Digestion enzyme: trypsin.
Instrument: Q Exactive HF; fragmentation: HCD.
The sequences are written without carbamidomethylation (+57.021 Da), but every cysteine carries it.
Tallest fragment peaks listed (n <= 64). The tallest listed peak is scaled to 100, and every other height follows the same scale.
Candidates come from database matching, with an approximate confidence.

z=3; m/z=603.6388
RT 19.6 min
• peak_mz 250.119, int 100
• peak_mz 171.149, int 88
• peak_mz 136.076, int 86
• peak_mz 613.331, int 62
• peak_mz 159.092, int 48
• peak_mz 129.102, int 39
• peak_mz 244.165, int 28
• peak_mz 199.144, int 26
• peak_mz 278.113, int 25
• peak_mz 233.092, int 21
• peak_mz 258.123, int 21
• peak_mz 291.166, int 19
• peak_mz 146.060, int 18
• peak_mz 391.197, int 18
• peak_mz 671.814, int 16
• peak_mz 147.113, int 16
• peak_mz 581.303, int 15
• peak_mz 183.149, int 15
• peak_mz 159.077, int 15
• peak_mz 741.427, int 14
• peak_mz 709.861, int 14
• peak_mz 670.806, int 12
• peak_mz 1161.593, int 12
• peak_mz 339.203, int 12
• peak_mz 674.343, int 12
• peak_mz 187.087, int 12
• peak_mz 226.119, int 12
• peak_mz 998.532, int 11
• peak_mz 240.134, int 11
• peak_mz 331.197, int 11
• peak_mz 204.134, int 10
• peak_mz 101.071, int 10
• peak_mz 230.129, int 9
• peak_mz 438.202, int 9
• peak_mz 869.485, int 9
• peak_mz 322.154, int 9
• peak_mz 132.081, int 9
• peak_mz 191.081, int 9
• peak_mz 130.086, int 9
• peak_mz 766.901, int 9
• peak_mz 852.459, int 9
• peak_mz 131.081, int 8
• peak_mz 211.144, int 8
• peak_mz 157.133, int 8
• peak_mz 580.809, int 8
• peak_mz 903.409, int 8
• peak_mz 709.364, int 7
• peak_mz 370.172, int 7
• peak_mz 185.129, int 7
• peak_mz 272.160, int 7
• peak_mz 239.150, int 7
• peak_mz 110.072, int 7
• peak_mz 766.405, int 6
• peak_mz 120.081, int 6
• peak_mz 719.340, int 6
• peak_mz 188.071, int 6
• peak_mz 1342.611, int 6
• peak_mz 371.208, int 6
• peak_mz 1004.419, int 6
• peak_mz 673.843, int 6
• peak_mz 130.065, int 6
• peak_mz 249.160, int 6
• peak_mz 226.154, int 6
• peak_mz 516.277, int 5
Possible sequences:
1. NYLAWYQ[+0.9840]QKPGQSPK	good
Modifications: deamidation on Q7
Elemental formula: C84H121N21O24
Mass error: +2.9 ppm
Bond coverage: 13 of 14
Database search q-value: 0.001
Observed mass: 1807.895 Da
Peak identities: 147.11 is y1; 244.17 is y2; 331.20 is y3; 230.13 is y4²⁺; 516.28 is y5; 613.33 is y6; 741.43 is y7; 869.49 is y8; 998.53 is y9; 1161.59 is y10; 581.30 is y10²⁺; 674.34 is y11²⁺; 709.86 is y12²⁺; 766.41 is y13²⁺; 278.11 is b2; 391.20 is b3; 129.10 is y1-H2O; 130.09 is y1-NH3; 226.15 is y2-H2O; 852.46 is y8-NH3; 250.12 is a2; 157.13 is LA-CO internal; 185.13 is LA internal; 258.12 is AW internal; 370.17 is PGQS internal; 371.21 is LAW internal; 101.07 is imm Q; 136.08 is imm Y; 159.09 is imm W; 766.90 is y13²⁺+i